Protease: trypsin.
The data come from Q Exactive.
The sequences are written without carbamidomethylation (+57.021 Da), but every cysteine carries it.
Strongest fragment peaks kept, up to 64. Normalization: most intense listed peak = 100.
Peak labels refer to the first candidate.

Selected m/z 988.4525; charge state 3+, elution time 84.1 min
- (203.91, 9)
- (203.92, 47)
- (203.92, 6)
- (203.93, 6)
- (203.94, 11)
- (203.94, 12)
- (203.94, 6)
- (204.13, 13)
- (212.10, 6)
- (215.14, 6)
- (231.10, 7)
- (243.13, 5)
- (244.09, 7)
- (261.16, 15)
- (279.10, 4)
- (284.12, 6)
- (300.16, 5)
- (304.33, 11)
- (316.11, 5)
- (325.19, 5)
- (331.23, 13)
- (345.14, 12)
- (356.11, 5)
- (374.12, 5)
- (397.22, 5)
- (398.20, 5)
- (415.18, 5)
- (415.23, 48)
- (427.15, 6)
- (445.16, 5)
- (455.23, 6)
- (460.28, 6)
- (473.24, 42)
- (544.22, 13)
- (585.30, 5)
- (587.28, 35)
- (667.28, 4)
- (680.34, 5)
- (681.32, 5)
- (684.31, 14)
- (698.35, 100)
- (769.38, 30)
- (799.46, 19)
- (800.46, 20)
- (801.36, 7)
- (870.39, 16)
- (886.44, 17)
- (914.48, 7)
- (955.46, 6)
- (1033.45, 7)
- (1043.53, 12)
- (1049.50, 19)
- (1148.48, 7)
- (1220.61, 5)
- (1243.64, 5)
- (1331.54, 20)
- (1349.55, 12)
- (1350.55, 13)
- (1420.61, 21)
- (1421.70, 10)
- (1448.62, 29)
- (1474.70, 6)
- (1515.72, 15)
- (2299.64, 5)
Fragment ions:
204.13  y2 +GK
415.23  y4 +PN
698.35  y7 +PGE
769.38  y8 +A
955.46  y9 +W
1515.72  y14
684.31  b5
870.39  b6 +W
1033.45  b7 +Y
1148.48  b8 +D
1349.55  b10 +NS
1448.62  b11 +V
397.22  y4-H2O
398.20  y4-NH3
680.34  y7-H2O
681.32  y7-NH3
667.28  b5-NH3
1331.54  b10-H2O
284.12  internal PGE
1350.55  b10 M+1
Best hit: SRNYYWYDNSVPTFTNWAPGEPNGK (fairly confident)
Modified residues: none | Formula: C136H183N35O41 | Precursor mass error: +1.6 ppm | Matched intensity: 43% | Cleavages seen: 11 of 24 | Observed mass: 2962.336 Da